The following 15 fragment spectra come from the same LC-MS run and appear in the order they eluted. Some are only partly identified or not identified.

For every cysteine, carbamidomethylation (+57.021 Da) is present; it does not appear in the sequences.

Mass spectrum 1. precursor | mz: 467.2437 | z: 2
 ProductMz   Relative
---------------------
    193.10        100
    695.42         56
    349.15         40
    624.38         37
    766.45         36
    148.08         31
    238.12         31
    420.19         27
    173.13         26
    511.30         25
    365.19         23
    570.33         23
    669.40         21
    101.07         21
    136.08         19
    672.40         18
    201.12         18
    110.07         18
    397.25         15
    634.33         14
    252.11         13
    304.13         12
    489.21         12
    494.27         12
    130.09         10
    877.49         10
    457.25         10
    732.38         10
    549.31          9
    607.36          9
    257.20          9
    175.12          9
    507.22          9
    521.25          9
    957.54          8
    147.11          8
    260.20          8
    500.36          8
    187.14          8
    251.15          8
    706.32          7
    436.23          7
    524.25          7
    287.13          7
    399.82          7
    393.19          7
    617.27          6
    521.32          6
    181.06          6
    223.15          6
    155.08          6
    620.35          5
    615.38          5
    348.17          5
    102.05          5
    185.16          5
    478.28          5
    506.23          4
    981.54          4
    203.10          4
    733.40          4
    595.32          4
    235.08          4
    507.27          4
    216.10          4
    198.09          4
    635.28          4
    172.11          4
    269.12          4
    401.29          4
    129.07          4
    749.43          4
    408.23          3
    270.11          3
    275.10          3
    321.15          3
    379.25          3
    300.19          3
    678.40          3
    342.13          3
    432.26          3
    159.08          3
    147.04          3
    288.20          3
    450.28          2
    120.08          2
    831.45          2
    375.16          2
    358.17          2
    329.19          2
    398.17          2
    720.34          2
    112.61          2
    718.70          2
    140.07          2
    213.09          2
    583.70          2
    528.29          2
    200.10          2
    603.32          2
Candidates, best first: {"NM[+15.9949]GDVILR": "90%"}
Modified residues: oxidation on M2; Molecular formula: C38H68N12O13S; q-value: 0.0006; Residues the ladder does not order: N1-M2
Matched peaks: 672.40 [y6]; 175.12 [y1]; 500.36 [y4]; 615.38 [y5]; 198.09 [b2-64]; 401.29 [y3]; 288.20 [y2]

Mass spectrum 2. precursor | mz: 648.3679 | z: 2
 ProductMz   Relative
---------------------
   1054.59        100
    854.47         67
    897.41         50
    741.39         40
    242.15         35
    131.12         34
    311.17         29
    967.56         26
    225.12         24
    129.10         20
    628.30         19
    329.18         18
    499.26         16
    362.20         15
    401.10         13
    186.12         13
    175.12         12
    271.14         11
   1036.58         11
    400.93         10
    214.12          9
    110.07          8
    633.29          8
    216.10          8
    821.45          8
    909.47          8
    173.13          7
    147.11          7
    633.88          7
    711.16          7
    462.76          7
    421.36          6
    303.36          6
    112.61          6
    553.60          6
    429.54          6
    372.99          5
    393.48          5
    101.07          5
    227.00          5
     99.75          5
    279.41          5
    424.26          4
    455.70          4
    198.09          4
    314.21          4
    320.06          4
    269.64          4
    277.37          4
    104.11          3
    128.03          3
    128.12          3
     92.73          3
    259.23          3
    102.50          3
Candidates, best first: {"IQSILIEHSQK": "99%"}
Modified residues: none; Molecular formula: C57H98N16O18; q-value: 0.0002; Residues the ladder does not order: I1-Q2, S9-Q10
Matched peaks: 1054.59 [y9]; 854.47 [y7]; 741.39 [y6]; 242.15 [b2]; 311.17 [b3-18]; 967.56 [y8]; 225.12 [b2-17]; 129.10 [y1-18]; 628.30 [y5]; 329.18 [b3]; 499.26 [y4]; 362.20 [y3]; 1036.58 [y9-18]; 110.07 [H immonium]; 216.10 [int QS]; 147.11 [y1]; 101.07 [Q immonium]; 424.26 [b4-18]; 198.09 [int QS-18]; 314.21 [int SIL]

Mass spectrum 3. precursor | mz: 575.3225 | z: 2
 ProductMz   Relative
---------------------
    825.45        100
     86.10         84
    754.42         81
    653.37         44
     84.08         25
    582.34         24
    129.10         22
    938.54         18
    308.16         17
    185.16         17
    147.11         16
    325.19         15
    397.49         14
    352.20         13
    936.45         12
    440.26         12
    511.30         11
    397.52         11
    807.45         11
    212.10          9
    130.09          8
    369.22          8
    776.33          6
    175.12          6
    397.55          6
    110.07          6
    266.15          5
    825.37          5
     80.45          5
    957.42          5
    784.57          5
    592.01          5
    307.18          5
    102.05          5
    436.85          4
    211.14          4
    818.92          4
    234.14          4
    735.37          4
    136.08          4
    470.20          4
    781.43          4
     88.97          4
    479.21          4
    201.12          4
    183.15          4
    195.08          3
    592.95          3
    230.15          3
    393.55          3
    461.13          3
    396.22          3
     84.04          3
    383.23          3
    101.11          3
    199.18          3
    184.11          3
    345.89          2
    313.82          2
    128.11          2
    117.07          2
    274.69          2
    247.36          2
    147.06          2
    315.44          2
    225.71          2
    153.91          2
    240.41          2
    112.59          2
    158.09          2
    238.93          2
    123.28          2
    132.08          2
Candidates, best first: {"NPLATAAAAPRP": "99%"}
Modified residues: none; Molecular formula: C50H84N16O15; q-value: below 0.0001; Residues the ladder does not order: N1-P2, P10-P12
Matched peaks: 825.45 [y9]; 86.10 [L/I immonium]; 754.42 [y8]; 653.37 [y7]; 582.34 [y6]; 938.54 [y10]; 308.16 [b3-17]; 325.19 [b3]; 352.20 [y3-17]; 440.26 [y4]; 511.30 [y5]; 807.45 [y9-18]; 212.10 [b2]; 369.22 [y3]; 307.18 [b3-18]; 211.14 [int PL]; 183.15 [int PL-28]; 195.08 [b2-17]; 396.22 [b4]; 383.23 [int PLAT]; 184.11 [a2]

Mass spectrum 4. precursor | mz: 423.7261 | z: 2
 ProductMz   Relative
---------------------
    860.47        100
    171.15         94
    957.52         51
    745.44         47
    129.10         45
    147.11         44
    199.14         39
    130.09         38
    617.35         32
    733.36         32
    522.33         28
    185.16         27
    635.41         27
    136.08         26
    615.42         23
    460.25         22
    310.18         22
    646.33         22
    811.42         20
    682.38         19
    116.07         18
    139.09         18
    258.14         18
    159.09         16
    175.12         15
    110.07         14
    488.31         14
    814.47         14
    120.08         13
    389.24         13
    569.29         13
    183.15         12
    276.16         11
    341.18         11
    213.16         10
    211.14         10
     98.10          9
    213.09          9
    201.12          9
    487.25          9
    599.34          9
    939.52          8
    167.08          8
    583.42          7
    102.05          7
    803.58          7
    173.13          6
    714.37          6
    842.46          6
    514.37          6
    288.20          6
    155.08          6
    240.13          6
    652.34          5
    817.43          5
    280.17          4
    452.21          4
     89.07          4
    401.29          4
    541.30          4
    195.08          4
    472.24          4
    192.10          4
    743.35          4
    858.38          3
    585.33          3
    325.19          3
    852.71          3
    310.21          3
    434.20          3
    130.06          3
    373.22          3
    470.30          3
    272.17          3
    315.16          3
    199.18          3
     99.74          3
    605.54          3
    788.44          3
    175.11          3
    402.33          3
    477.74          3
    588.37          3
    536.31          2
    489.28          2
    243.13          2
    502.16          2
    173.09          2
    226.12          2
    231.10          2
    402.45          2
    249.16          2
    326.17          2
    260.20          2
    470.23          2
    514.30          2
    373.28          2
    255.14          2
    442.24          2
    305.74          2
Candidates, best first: {"LSWSTPR": "90%"}
Modified residues: none; Molecular formula: C38H59N11O11; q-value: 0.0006; Residues the ladder does not order: none
Matched peaks: 733.36 [y6]; 460.25 [y4]; 646.33 [y5]; 159.09 [W immonium]; 175.12 [y1]; 201.12 [b2]; 173.13 [a2]; 373.22 [y3]; 272.17 [y2]; 315.16 [y5-17^2]; 255.14 [y2-17]; 442.24 [y4-18]

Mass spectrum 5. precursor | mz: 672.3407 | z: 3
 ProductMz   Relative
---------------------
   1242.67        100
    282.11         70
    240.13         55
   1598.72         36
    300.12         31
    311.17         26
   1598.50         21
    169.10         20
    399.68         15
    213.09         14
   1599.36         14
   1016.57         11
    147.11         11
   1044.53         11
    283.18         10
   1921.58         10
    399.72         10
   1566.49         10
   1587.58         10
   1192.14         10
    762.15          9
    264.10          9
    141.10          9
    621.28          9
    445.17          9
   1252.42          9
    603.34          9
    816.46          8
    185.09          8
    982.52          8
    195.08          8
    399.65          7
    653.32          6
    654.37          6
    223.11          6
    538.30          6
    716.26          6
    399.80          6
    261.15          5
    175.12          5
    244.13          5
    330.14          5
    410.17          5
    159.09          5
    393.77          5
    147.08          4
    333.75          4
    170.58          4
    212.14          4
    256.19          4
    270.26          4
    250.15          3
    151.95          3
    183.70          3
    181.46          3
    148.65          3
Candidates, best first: {"DPSYPAAAPESLNVDKVNK": "90%"}
Modified residues: none; Molecular formula: C88H139N23O31; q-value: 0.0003; Residues the ladder does not order: D1-P2, Y4-A8, P9-E10, S11-L12, N13-V14, D15-V17
Matched peaks: 1242.67 [y11]; 282.11 [b3-18]; 240.13 [int PAA]; 300.12 [b3]; 311.17 [int PAAA]; 169.10 [int PA]; 213.09 [b2]; 1016.57 [y9]; 147.11 [y1]; 141.10 [int PA-28]; 445.17 [b4-18]; 603.34 [y5]; 816.46 [y7]; 185.09 [a2]; 195.08 [b2-18]; 261.15 [y2]; 244.13 [y2-17]

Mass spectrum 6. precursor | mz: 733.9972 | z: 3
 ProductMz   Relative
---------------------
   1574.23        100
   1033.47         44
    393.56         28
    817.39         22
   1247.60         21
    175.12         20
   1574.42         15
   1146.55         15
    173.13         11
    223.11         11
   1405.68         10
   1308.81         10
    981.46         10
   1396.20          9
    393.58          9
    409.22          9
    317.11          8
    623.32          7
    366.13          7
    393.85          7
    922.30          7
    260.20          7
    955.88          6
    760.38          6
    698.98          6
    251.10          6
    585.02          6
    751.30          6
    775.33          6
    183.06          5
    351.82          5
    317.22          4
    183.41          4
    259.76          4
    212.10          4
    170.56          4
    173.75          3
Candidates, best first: {"LSYDSDNSATLSEGHDVSFR": "90%"}
Modified residues: none; Molecular formula: C92H138N26O37; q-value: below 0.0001; Residues the ladder does not order: L1-N7, S8-A9, S12-E13, D16-V17, S18-F19
Matched peaks: 1033.47 [y9]; 817.39 [y7]; 1247.60 [y11]; 175.12 [y1]; 1146.55 [y10]; 173.13 [a2]; 1405.68 [y13]; 409.22 [y3]; 317.11 [int SDN]; 623.32 [y5]; 366.13 [int SYD]; 760.38 [y6]

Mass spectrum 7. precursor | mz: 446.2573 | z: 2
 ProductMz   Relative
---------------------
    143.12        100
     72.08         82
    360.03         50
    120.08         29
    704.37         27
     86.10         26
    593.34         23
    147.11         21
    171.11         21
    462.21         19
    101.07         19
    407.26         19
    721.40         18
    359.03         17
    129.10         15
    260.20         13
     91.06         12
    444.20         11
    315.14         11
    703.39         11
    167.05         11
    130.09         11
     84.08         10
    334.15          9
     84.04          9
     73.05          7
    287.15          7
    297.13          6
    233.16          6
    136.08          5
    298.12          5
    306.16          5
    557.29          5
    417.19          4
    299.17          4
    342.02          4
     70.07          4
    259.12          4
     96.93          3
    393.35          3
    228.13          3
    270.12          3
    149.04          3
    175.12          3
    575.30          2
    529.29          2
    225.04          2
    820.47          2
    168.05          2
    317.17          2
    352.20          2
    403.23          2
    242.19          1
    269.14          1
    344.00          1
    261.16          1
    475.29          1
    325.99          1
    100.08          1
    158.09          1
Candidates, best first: {"AVQWFIK": "99%"}
Modified residues: none; Molecular formula: C45H66N10O9; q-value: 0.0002; Residues the ladder does not order: none
Matched peaks: 143.12 [a2]; 72.08 [V immonium]; 120.08 [F immonium]; 704.37 [y5-17]; 86.10 [L/I immonium]; 593.34 [y4]; 147.11 [y1]; 171.11 [b2]; 462.21 [int QWF]; 101.07 [Q immonium]; 407.26 [y3]; 721.40 [y5]; 129.10 [y1-18]; 260.20 [y2]; 315.14 [int QW]; 130.09 [y1-17]; 84.08 [K-17 immonium]; 334.15 [int WF]; 84.04 [Q-17 immonium]; 287.15 [int QW-28]; 233.16 [int FI-28]; 306.16 [int WF-28]; 299.17 [b3]; 228.13 [int VQ]; 575.30 [int QWFI]; 820.47 [y6]; 242.19 [y2-18]; 261.16 [int FI]

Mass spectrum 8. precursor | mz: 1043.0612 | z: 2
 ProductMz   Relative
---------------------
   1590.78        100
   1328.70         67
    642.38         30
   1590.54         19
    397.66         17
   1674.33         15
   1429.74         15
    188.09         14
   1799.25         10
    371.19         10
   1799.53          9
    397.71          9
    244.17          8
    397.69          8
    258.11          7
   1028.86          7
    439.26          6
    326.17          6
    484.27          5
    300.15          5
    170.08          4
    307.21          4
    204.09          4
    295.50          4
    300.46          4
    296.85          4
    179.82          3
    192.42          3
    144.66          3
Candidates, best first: {"AGELLATTPSNSTSLPTTVPK": "90%"}
Modified residues: none; Molecular formula: C90H153N23O33; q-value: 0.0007; Residues the ladder does not order: A1-E3, A6-T7, P9-L15, P16-V19, P20-K21
Matched peaks: 1328.70 [y13]; 642.38 [y6]; 1429.74 [y14]; 371.19 [b4]; 244.17 [y2]; 258.11 [b3]; 484.27 [b5]; 300.15 [int GEL]

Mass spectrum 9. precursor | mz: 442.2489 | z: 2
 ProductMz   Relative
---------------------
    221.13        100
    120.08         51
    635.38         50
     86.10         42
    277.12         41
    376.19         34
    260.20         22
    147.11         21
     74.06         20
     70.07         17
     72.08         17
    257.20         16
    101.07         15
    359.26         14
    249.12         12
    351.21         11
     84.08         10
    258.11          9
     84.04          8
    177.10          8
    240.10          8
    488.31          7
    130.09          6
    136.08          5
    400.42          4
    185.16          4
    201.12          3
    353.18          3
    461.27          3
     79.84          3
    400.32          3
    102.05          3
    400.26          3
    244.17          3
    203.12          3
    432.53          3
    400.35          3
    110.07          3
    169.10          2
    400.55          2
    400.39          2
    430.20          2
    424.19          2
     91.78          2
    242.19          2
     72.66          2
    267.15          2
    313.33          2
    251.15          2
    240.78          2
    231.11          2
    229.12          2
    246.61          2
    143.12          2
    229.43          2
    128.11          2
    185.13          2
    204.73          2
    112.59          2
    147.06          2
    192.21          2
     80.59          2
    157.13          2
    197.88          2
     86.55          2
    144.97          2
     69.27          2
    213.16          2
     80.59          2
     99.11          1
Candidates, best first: {"TFFEVIK": "99%"}
Modified residues: none; Molecular formula: C44H66N8O11; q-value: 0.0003; Residues the ladder does not order: T1-F2
Matched peaks: 221.13 [a2]; 120.08 [F immonium]; 635.38 [y5]; 86.10 [L/I immonium]; 277.12 [int FE]; 376.19 [int FEV]; 260.20 [y2]; 147.11 [y1]; 74.06 [a1]; 72.08 [V immonium]; 359.26 [y3]; 249.12 [b2]; 84.08 [K-17 immonium]; 84.04 [E-18 immonium]; 488.31 [y4]; 130.09 [y1-17]; 185.16 [int VI-28]; 201.12 [int EV-28]; 102.05 [E immonium]; 424.19 [int FFE]; 242.19 [y2-18]; 231.11 [b2-18]; 229.12 [int EV]; 213.16 [int VI]

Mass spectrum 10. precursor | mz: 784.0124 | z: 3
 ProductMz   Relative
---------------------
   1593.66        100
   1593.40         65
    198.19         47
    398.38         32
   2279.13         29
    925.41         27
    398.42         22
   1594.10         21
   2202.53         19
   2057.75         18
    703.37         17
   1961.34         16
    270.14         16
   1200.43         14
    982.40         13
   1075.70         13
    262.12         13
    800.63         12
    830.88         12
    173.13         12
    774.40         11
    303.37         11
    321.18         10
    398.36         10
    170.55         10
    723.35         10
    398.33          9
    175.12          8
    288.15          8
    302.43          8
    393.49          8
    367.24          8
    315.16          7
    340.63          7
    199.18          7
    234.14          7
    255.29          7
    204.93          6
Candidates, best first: {"LQQCCVVFNFEDSTSDVSSK": "90%"}
Modified residues: only the fixed ones; Molecular formula: C98H152N26O37S2; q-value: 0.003; Residues the ladder does not order: L1-C5, V6-E11, D12-S13, T14-V17, S19-K20
Matched peaks: 925.41 [y9]; 982.40 [y17-17^2]; 830.88 [y15^2]; 321.18 [y3]; 723.35 [y7]; 234.14 [y2]

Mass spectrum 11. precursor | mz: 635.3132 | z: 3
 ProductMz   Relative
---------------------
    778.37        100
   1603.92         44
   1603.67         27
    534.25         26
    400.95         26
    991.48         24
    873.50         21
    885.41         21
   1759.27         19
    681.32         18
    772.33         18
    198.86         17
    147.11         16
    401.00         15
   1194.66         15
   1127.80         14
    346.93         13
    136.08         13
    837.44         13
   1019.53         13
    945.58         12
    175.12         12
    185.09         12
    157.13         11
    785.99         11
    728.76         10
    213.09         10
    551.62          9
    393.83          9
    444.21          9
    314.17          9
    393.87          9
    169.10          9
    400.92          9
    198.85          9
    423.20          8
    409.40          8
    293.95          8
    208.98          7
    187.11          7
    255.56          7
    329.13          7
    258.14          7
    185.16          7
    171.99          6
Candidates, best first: {"SGGELCPAIIQPFGGGSEK": "90%"}
Modified residues: only the fixed ones; Molecular formula: C82H130N22O28S; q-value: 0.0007; Residues the ladder does not order: S1-L5, C6-A8, I10-Q11, G14-E18
Matched peaks: 778.37 [y8]; 534.25 [y6]; 885.41 [b9]; 681.32 [y7]; 772.33 [b8]; 147.11 [y1]; 444.21 [b5]; 329.13 [int CPA]; 258.14 [y2-18]

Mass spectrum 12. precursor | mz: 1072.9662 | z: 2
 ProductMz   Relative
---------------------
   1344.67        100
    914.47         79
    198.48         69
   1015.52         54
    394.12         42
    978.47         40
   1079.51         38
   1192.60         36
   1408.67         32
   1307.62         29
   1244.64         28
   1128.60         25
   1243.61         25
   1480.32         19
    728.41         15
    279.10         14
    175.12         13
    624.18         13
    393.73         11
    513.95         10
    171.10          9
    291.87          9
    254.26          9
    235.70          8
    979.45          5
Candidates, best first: {"DDYDDLTDLTADQM[+15.9949]QTLR": "90%"}
Modified residues: oxidation on M14; Molecular formula: C87H137N23O38S; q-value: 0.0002; Residues the ladder does not order: D1-Y3, A11-L17
Matched peaks: 1344.67 [y12-64]; 914.47 [y8-64]; 1015.52 [y9-64]; 394.12 [b3]; 978.47 [y8]; 1079.51 [y9]; 1192.60 [y10]; 1408.67 [y12]; 1307.62 [y11]; 1128.60 [y10-64]; 728.41 [y6-64]; 175.12 [y1]; 624.18 [b5]

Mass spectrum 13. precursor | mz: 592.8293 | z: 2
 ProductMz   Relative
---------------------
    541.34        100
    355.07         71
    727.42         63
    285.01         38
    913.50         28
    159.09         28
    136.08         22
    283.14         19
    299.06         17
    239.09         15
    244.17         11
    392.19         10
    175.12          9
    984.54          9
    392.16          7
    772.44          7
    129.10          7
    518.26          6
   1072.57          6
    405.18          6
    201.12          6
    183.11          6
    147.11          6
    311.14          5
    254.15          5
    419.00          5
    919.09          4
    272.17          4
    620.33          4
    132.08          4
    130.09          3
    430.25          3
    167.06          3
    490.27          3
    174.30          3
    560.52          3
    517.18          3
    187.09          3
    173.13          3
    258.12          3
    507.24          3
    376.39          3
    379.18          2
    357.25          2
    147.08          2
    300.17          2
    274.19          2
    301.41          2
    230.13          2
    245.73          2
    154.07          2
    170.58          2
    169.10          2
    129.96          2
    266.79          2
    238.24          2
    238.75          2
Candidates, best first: {"LSAWWPAVVR": "99%"}
Modified residues: none; Molecular formula: C58H85N15O12; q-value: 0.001; Residues the ladder does not order: L1-S2, P6-V8
Matched peaks: 541.34 [y5]; 727.42 [y6]; 913.50 [y7]; 159.09 [W immonium]; 244.17 [a3]; 175.12 [y1]; 984.54 [y8]; 201.12 [b2]; 183.11 [b2-18]; 254.15 [b3-18]; 173.13 [a2]; 258.12 [int AW]; 274.19 [y2]; 230.13 [int AW-28]; 169.10 [int PA]

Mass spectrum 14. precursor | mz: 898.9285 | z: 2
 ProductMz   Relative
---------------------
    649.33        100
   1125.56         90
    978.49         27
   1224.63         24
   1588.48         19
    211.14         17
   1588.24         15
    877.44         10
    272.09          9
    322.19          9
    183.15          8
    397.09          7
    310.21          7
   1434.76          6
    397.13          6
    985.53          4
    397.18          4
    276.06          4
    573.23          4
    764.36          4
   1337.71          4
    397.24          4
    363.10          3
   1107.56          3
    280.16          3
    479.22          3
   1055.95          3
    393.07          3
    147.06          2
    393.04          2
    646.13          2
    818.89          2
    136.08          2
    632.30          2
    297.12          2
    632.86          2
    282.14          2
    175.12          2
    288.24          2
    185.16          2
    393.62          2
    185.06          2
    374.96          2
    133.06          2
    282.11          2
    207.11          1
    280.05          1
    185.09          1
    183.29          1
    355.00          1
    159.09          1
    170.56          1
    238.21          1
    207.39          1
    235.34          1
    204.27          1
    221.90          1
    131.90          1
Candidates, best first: {"DCSPLVFTIDPTEFR": "99%"}
Modified residues: only the fixed ones; Molecular formula: C80H121N19O26S; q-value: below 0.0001; Residues the ladder does not order: D1-C2, P11-E13
Matched peaks: 649.33 [y5]; 1125.56 [y9]; 978.49 [y8]; 1224.63 [y10]; 211.14 [int PL]; 877.44 [y7]; 322.19 [y2]; 183.15 [int PL-28]; 310.21 [int PLV]; 1434.76 [y12]; 276.06 [b2]; 573.23 [b5]; 764.36 [y6]; 1337.71 [y11]; 397.24 [int SPLV]; 363.10 [b3]; 632.30 [y5-17]; 175.12 [y1]; 185.09 [int SP]

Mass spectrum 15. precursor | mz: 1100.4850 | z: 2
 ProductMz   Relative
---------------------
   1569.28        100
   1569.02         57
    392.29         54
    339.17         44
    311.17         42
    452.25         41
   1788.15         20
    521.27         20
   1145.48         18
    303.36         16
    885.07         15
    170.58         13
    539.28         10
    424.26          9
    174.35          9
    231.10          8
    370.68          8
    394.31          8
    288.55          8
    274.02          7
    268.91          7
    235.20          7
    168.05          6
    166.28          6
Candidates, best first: {"[-17.0265]-QNIISWGCLPSPITEEEDE": "60%", "something else": "40%"}
Matched peaks: 339.17 [b3]; 311.17 [a3]; 452.25 [b4]; 521.27 [b5-18]; 1145.48 [y10]; 539.28 [b5]; 424.26 [a4]

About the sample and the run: Organism of origin: Schistosoma mansoni. Experimental condition: material: esophageal fragment of adult worm; time: adult, 45 days after mouse infection. Digestion protease: trypsin. The peptides were measured on Q Exactive HF.